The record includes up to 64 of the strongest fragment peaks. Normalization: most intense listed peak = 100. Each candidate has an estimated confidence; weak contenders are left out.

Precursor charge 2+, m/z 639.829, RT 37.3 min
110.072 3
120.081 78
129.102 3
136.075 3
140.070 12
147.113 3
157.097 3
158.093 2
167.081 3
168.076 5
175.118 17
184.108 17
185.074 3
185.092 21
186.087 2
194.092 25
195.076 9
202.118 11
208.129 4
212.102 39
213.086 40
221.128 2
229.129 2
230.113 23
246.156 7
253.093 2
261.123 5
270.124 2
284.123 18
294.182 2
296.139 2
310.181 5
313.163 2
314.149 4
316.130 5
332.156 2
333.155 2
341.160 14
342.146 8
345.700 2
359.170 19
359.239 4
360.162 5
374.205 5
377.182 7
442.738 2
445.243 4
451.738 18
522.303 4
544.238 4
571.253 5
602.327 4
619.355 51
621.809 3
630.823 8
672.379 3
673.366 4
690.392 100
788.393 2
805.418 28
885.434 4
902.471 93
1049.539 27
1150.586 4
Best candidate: QTFPDAPYIAR
Certainty: 99%
PTMs: none; Monoisotopic mass: 1277.6404 Da; Bond coverage: 10 of 10; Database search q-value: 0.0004; Order taken from the database: none
Peak assignments: y(6) 690.392, y(8) 902.471, F immonium 120.081, y(5) 619.355, b(2)-NH3 213.086, b(2)-H2O 212.102, y(7) 805.418, y(9) 1049.539, b(2) 230.113, b(3)-H2O 359.170, y(8)^2 451.738, internal PDA 284.123, y(1) 175.118, a(2) 202.118, prec-H2O^2 630.823, y(2) 246.156, b(3) 377.182, internal PYI 374.205, y(5)^2 310.181, internal PY 261.123, b(5)-H2O 571.253, y(5)-NH3 602.327, y(4) 522.303, y(3) 359.239, y(10) 1150.586, y(6)-NH3 673.366, internal APYI 445.243, internal PDAPY 544.238, Y immonium 136.075, y(1)-NH3 158.093, y(7)-NH3 788.393, y(6)^2 345.700, y(2)-NH3 229.129, y(8)-H2O^2 442.738

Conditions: Cleavage enzyme: trypsin. Instrument: Q Exactive; fragmentation: HCD.